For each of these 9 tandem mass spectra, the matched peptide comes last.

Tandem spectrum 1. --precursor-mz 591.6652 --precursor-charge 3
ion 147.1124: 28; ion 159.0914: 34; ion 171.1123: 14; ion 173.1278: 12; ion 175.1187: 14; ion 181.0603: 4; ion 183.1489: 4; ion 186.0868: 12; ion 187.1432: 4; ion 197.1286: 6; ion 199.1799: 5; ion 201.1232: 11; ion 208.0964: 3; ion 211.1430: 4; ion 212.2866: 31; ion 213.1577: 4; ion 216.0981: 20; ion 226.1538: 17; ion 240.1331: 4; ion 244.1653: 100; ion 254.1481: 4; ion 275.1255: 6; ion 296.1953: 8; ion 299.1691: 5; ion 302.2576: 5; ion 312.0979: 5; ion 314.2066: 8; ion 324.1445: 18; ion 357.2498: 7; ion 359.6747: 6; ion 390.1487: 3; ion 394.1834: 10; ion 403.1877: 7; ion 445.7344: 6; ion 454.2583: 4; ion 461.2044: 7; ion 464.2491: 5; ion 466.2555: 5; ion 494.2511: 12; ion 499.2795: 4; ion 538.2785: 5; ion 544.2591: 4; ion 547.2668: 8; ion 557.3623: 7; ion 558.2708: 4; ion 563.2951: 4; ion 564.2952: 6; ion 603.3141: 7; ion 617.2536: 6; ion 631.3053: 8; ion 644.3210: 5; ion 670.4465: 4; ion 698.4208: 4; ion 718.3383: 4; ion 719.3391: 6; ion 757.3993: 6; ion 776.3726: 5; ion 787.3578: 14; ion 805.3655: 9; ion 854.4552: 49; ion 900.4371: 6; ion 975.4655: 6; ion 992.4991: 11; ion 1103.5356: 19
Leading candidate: AVWHHSSIGQLSLIPK (high, 99%)
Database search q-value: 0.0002
Order not shown by the fragments: A1-V2, W3-H4, I8-G9, S12-L13
Ions assigned:
147.1124	y1
159.0914	W immonium
171.1123	b2
173.1278	internal-SI-CO
183.1489	internal-IP-CO
186.0868	internal-GQ
201.1232	internal-SI
211.1430	internal-IP
226.1538	y2-H2O
244.1653	y2
275.1255	internal-HH
296.1953	internal-LSL-H2O
299.1691	internal-IGQ
314.2066	internal-LSL
324.1445	internal-WH
357.2498	y3
359.6747	b6 2+
394.1834	b7-H2O 2+
403.1877	b7 2+
461.2044	internal-WHH
466.2555	a4
494.2511	b4
557.3623	y5
603.3141	a5
631.3053	b5
670.4465	y6
718.3383	b6
787.3578	b7-H2O
805.3655	b7
900.4371	b8-H2O
975.4655	b9
1103.5356	b10

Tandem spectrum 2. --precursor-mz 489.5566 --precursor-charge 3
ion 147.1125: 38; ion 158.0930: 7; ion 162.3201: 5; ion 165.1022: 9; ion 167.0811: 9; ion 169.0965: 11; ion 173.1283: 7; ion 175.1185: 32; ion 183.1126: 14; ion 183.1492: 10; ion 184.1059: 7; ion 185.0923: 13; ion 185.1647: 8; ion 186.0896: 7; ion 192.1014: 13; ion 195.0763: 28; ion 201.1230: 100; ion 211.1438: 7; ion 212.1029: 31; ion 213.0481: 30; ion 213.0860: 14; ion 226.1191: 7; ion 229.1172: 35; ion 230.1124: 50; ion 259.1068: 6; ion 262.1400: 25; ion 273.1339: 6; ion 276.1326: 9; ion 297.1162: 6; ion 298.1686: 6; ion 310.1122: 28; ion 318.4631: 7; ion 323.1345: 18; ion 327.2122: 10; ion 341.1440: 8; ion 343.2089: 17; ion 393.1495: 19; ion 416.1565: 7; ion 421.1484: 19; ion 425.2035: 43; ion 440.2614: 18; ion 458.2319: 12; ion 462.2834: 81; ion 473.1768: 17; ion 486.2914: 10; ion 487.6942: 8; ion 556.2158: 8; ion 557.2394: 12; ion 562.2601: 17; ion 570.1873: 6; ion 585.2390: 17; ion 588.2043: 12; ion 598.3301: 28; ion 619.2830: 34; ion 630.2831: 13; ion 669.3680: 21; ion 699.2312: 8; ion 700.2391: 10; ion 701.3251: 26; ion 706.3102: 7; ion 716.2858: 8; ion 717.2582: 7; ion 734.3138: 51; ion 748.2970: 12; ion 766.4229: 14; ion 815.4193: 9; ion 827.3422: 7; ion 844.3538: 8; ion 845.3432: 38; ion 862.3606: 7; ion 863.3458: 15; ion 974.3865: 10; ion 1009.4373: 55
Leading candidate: VETQFQN(deam)GHYDK (high, 99%)
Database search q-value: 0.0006
Order not shown by the fragments: V1-E2, T3-Q4
Ions assigned:
147.1125	y1
201.1230	a2
229.1172	b2
262.1400	y2
310.1122	internal-N(deam)GH
416.1565	internal-HYD
425.2035	y3
458.2319	b4
473.1768	internal-N(deam)GHY
562.2601	y4
619.2830	y5
734.3138	y6
844.3538	y7-H2O
845.3432	y7-NH3
862.3606	y7
1009.4373	y8

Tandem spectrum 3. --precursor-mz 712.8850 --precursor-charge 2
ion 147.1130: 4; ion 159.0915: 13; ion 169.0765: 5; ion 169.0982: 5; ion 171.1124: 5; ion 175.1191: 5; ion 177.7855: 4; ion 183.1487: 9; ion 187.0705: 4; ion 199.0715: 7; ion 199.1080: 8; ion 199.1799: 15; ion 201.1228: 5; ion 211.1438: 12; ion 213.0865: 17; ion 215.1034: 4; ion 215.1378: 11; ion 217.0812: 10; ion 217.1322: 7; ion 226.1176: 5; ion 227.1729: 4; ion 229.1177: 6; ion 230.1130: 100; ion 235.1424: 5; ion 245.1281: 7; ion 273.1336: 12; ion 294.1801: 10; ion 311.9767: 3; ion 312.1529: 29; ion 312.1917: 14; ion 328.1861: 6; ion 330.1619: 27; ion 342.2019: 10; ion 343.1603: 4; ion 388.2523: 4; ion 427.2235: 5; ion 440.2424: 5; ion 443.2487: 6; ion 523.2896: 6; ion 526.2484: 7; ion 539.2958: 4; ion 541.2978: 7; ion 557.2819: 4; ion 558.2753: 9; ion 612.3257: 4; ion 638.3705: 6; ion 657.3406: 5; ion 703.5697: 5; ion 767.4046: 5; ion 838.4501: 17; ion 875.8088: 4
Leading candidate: DTIIDVVGAPLTPN (high, 99%)
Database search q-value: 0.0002
Order not shown by the fragments: D1-T2, V7-G8, P10-T12, P13-N14
Ions assigned:
169.0982	internal-AP
171.1124	internal-TP-CO
183.1487	internal-PL-CO
199.0715	b2-H2O
199.1080	internal-TP
199.1799	internal-II-CO
201.1228	internal-ID-CO
211.1438	internal-PL
213.0865	y2-NH3
215.1034	internal-DV
215.1378	internal-TI
217.0812	b2
226.1176	internal-GAP
227.1729	internal-II
229.1177	internal-ID
230.1130	y2
294.1801	internal-PLT-H2O
312.1529	b3-H2O
312.1917	internal-PLT
328.1861	internal-IDV
330.1619	b3
342.2019	internal-IID
427.2235	y4-NH3
443.2487	b4
523.2896	y5-H2O
541.2978	y5
558.2753	b5
612.3257	y6
657.3406	b6

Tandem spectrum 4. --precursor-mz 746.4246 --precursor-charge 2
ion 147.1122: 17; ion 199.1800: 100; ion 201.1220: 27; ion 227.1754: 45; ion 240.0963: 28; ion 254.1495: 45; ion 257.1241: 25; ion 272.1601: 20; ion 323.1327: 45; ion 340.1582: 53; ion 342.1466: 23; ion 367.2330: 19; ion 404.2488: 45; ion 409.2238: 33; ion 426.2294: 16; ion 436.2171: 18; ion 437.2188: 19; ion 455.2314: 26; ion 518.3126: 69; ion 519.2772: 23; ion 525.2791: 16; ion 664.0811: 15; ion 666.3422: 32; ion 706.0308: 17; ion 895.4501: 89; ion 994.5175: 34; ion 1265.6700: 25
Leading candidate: ILASLVTQFN(deam)SGLK (high, 99%)
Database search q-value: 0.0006
Order not shown by the fragments: A3-L5, T7-Q8, S11-L13
Ions assigned:
147.1122	y1
199.1800	a2
201.1220	internal-SL
227.1754	b2
254.1495	internal-LAS-H2O
272.1601	internal-LAS
367.2330	b4-H2O
404.2488	y4
519.2772	y5
666.3422	y6
895.4501	y8
994.5175	y9
1265.6700	y12

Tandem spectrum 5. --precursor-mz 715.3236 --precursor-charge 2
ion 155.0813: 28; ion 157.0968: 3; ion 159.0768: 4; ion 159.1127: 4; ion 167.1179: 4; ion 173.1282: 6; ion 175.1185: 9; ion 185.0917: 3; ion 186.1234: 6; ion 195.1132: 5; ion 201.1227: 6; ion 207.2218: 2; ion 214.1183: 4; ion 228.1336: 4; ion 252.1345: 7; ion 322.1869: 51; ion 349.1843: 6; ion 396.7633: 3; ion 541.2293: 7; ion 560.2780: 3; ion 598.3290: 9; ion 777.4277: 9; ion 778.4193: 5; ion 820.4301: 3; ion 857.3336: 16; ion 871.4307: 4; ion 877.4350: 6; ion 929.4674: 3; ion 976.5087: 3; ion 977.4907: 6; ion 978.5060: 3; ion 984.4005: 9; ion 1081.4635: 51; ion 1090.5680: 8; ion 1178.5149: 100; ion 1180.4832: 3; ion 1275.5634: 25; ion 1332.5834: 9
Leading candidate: PGPPPSEEAMDFR (high, 99%)
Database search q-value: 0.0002
Order not shown by the fragments: S6-D11
Ions assigned:
155.0813	b2
157.0968	internal-PS-CO
167.1179	internal-PP-CO
175.1185	y1
185.0917	internal-PS
195.1132	internal-PP
252.1345	b3
322.1869	y2
349.1843	b4
541.2293	y9 2+
984.4005	y8
1081.4635	y9
1178.5149	y10
1275.5634	y11
1332.5834	y12

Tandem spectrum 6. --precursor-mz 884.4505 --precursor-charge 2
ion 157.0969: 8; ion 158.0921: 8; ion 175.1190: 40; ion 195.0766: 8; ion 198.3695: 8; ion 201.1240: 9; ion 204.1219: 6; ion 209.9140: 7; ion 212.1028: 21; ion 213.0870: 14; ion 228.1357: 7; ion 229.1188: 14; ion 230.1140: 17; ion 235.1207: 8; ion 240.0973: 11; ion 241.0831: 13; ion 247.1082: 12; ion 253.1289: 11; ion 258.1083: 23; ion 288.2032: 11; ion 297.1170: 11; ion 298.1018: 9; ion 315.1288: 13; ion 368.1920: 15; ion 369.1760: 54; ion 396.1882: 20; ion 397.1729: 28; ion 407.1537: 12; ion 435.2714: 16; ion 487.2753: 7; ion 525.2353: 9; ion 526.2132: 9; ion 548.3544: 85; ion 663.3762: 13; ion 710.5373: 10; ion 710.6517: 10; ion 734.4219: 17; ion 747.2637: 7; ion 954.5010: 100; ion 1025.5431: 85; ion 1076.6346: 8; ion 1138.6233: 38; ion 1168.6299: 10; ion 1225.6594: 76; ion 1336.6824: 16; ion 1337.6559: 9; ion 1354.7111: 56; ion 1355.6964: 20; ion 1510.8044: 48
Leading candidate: QEGVESLAGYADIFLR (high, 99%)
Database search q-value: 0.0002
Order not shown by the fragments: Q1-E2, G9-Y10
Ions assigned:
157.0969	internal-GV
158.0921	y1-NH3
175.1190	y1
201.1240	internal-SL
229.1188	internal-VE
230.1140	a2
240.0973	b2-H2O
241.0831	b2-NH3
258.1083	b2
288.2032	y2
297.1170	b3-H2O
298.1018	b3-NH3
315.1288	b3
396.1882	b4-H2O
397.1729	b4-NH3
407.1537	internal-GYAD
435.2714	y3
525.2353	b5-H2O
526.2132	b5-NH3
548.3544	y4
663.3762	y5
734.4219	y6
954.5010	y8
1025.5431	y9
1138.6233	y10
1225.6594	y11
1336.6824	y12-H2O
1337.6559	y12-NH3
1354.7111	y12
1510.8044	y14

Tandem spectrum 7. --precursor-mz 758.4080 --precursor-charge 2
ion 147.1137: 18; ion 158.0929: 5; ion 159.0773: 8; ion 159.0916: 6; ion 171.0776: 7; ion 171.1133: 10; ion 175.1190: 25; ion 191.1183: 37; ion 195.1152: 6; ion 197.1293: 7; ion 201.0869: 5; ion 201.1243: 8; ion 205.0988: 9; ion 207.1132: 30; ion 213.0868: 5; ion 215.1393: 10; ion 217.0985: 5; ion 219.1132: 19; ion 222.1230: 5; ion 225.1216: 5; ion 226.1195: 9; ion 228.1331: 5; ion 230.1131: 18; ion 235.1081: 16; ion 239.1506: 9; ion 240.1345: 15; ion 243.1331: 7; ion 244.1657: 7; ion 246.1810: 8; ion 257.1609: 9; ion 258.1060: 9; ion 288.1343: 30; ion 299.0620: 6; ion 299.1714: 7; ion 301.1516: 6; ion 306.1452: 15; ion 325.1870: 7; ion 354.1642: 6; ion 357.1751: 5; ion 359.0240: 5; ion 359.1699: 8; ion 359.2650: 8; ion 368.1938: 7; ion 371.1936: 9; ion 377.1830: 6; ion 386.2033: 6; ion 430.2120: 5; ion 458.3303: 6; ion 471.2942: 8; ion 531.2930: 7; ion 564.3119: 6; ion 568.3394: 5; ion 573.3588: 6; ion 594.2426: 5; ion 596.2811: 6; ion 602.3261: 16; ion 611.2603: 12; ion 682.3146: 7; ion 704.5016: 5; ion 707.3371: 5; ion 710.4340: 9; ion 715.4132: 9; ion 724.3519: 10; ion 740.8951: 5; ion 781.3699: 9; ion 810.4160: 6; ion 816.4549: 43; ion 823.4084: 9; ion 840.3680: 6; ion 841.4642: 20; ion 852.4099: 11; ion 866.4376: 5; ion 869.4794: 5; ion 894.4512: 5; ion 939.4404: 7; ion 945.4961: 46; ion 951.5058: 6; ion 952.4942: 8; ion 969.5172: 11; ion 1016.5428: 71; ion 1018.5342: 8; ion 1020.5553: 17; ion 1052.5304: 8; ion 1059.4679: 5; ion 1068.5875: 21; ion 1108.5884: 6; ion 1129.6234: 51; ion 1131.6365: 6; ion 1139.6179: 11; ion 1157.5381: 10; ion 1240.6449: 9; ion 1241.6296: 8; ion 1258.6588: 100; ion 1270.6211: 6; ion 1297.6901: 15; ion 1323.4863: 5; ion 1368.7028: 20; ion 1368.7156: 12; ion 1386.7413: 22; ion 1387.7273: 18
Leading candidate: AFSAAVQMHDVLVK (fairly high, 90%)
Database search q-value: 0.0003
Order not shown by the fragments: A1-F2, M8-H9
Ions assigned:
147.1137	y1
191.1183	a2
219.1132	b2
230.1131	internal-SAA
246.1810	y2
288.1343	b3-H2O
299.1714	internal-AVQ
306.1452	b3
359.1699	b4-H2O
359.2650	y3
377.1830	b4
430.2120	b5-H2O
458.3303	y4
573.3588	y5
841.4642	y7
951.5058	y8-H2O
952.4942	y8-NH3
969.5172	y8
1068.5875	y9
1139.6179	y10
1157.5381	b11
1270.6211	b12
1297.6901	y12

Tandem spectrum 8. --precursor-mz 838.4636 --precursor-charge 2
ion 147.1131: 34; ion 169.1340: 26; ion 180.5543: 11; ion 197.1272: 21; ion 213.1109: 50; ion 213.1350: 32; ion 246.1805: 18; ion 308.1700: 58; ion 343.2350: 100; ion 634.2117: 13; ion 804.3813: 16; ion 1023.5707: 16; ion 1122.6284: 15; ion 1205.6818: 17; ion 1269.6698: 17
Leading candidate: LGHVM(ox)VNGPTTPIPVK (fairly high, 90%)
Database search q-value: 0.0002
Order not shown by the fragments: L1-H3, M5-V6, N7-I13
Ions assigned:
147.1131	y1
169.1340	internal-PV-CO
197.1272	internal-PV
246.1805	y2
308.1700	b3
343.2350	y3
1023.5707	y10
1205.6818	y12-CH4SO
1269.6698	y12

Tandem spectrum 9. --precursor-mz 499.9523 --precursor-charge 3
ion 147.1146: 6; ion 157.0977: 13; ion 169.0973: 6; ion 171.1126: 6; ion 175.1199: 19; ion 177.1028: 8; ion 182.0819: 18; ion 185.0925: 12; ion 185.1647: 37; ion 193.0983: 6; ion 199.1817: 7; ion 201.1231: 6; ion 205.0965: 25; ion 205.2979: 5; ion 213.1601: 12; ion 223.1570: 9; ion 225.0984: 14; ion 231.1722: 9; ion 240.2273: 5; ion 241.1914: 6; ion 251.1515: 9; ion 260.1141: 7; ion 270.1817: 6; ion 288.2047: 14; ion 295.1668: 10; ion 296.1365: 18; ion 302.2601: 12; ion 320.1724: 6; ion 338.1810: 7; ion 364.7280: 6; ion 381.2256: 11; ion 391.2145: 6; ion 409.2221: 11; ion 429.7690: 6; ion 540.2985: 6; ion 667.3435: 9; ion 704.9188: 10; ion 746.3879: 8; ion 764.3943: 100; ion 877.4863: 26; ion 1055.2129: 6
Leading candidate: VLIASHLPSYELR (high, 99%)
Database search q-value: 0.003
Order not shown by the fragments: V1-L2, I3-H6, S9-E11
Ions assigned:
157.0977	internal-PS-CO
175.1199	y1
185.0925	internal-PS
185.1647	a2
213.1601	b2
223.1570	internal-HL-CO
225.0984	internal-SH
251.1515	internal-HL
288.2047	y2
296.1365	internal-ASH
320.1724	internal-SHL-H2O
338.1810	internal-SHL
409.2221	internal-IASH
667.3435	y5
746.3879	y6-H2O
764.3943	y6
877.4863	y7

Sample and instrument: Material from Homo sapiens was analysed. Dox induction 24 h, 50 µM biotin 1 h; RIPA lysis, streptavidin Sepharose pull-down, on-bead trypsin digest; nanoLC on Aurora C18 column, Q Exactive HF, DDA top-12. Protein digestion was performed with trypsin. Which instrument? Q Exactive HF. Fragment peaks have been charge-reduced to 1+ wherever their charge could be determined.